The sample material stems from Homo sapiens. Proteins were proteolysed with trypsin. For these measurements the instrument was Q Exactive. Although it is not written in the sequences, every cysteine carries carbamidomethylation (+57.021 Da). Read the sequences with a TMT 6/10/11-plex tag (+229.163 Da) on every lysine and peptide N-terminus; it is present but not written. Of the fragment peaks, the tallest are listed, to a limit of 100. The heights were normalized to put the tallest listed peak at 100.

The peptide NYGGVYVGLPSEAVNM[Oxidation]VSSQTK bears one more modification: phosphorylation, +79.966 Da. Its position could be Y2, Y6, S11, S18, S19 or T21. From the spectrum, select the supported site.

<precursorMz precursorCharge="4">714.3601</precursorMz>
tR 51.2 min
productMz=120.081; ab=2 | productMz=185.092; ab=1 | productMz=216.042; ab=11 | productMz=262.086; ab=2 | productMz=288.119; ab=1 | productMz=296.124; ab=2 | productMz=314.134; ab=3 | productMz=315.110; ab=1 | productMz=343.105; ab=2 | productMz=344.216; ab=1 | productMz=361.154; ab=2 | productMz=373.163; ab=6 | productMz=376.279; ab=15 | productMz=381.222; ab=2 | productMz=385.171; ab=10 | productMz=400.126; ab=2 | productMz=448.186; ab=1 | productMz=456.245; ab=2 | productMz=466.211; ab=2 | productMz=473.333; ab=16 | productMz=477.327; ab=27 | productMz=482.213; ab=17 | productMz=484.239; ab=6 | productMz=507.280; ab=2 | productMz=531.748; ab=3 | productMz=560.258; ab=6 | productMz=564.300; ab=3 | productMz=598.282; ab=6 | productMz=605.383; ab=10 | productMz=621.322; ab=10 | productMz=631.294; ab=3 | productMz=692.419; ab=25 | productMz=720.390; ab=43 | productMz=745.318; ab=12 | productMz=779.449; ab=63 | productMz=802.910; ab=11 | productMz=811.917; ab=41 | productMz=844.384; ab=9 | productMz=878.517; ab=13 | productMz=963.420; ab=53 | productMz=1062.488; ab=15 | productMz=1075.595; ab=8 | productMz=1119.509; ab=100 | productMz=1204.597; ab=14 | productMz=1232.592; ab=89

The site that agrees with b3 at 564.300, b4 at 621.322 and b5 at 720.390 is Y6 and not Y2. Checked against b6 at 963.420, b8 at 1119.509 and b9 at 1232.592: Y6 fits, no fit for S11. Supporting ion data: y5 at 779.449, b8 at 1119.509 and b9 at 1232.592. Fit: Y6, not S18. So it is Y6: NYGGVY[Phospho]VGLPSEAVNM[Oxidation]VSSQTK.

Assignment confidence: secure, 99%
Assignments:
int(PS): 185.092
imm Y(ph): 216.042
int(NM[Oxidation]): 262.086
int(SEA): 288.119
int(PSE-H2O): 296.124
int(PSE): 314.134
int(VY[Phospho]-CO): 315.110
int(VY[Phospho]): 343.105
b1: 344.216
int(VNM[Oxidation]): 361.154
y1: 376.279
y5-H2O(2+): 381.222
int(PSEA): 385.171
int(GVY[Phospho]): 400.126
int(NM[Oxidation]VS): 448.186
y2: 477.327
int(PSEAV): 484.239
b2: 507.280
b3: 564.300
int(PSEAVN): 598.282
y3: 605.383
b4: 621.322
y4: 692.419
b5: 720.390
y5: 779.449
y13-H2O(2+): 802.910
y13(2+): 811.917
y6: 878.517
b6: 963.420
b7: 1062.488
y8-CH4SO: 1075.595
b8: 1119.509
a9: 1204.597
b9: 1232.592